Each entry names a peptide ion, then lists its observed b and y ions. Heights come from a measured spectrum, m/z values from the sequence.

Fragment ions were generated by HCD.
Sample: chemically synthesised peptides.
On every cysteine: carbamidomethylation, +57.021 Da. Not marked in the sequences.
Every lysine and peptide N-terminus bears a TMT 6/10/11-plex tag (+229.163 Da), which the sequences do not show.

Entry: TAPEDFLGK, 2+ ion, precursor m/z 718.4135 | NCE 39
331.2179	100	b1
376.2757	30	y1
402.2550	90	b2
433.2972	68	y2
499.3078	2	b3
517.7896	2	y7 2+
546.3813	24	y3
628.3503	9	b4
693.4497	44	y4
743.3773	47	b5
808.4766	12	y5
890.4457	10	b6
937.5192	4	y6
1003.5298	6	b7
1034.5720	31	y7
1060.5513	3	b8
1105.6091	8	y8

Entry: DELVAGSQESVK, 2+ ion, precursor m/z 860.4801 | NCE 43
345.1971	66	b1
376.2757	47	y1
474.2397	100	b2
475.3441	10	y2
562.3762	14	y3
587.3238	57	b3
686.3922	25	b4
691.4188	4	y4
757.4293	10	b5
814.4508	6	b6
819.4774	2	y5
901.4828	3	b7
906.5094	2	y6
963.5308	4	y7
1029.5414	2	b8
1034.5680	4	y8
1133.6364	1	y9
1158.5840	2	b9
1245.6160	1	b10

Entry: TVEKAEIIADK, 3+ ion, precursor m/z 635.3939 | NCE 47
331.2179	52	b1
376.2757	100	y1
430.2863	25	b2
458.7970	16	b4 2+
491.3027	20	y2
494.3156	17	b5 2+
558.8369	75	b6 2+
559.3289	66	b3
562.3398	37	y3
615.3789	13	b7 2+
671.9210	4	b8 2+
673.4264	3	y8 2+
675.4238	18	y4
764.9530	2	b10 2+
787.4819	3	y10 2+
788.5079	8	y5
916.5868	5	b4
917.5505	6	y6
987.6239	4	b5
988.5876	7	y7
1116.6665	8	b6
1229.7506	2	b7

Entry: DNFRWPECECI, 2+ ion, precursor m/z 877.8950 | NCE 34
132.1019	4	y1
292.1326	65	y2
345.1971	100	b1
421.1751	8	y3
459.2401	34	b2
474.7481	7	b5 2+
523.2745	17	b6 2+
581.2058	15	y4
587.7958	78	b7 2+
606.3085	24	b3
667.8111	26	b8 2+
732.3324	82	b9 2+
762.4096	58	b4
807.3011	60	y6
812.3477	61	b10 2+
948.4889	13	b5
993.3805	20	y7
1149.4816	16	y8
1174.5842	15	b7
1296.5500	13	y9
1410.5929	51	y10
1463.6575	6	b9

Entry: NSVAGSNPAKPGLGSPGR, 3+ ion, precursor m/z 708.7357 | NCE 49
175.1190	48	y1
232.1404	4	y2
329.1932	32	y3
344.2131	65	b1
416.2252	9	y4
431.2452	100	b2
473.2467	12	y5
530.3136	54	b3
549.3351	1	y9 2+
586.3307	6	y6
601.3507	36	b4
633.3800	2	y11 2+
643.3522	9	y7
658.3721	35	b5
740.4050	55	y8
745.4042	20	b6
762.4282	2	y14 2+
859.4471	33	b7
956.4999	3	b8
1027.5370	2	b9
1097.6628	2	y9
1168.7000	2	y10
1265.7527	5	y11

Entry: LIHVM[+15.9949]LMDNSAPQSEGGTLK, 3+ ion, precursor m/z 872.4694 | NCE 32
297.2023	7	b3 2+
343.2543	7	b1
346.7365	7	b4 2+
376.2757	43	y1
420.2542	45	b5 2+
456.3383	11	b2
476.7962	41	b6 2+
489.3598	25	y2
524.7955	3	y8 2+
542.3165	19	b7 2+
573.3218	100	y9 2+
590.4075	12	y3
593.3973	24	b3
599.8299	39	b8 2+
608.8404	6	y10 2+
647.4290	21	y4
656.8514	34	b9 2+
692.4656	25	b4
700.3674	39	b10 2+
704.4504	67	y5
735.8859	11	b11 2+
784.4124	2	b12 2+
833.4930	23	y6
839.5010	11	b5
848.4417	4	b13 2+
920.5250	58	y7
952.5851	7	b6
1048.5836	8	y8
1083.6256	5	b7
1145.6364	78	y9
1198.6526	6	b8
1216.6735	6	y10
1303.7056	3	y11
1312.6954	3	b9
1399.7275	5	b10
1417.7484	3	y12
1470.7646	12	b11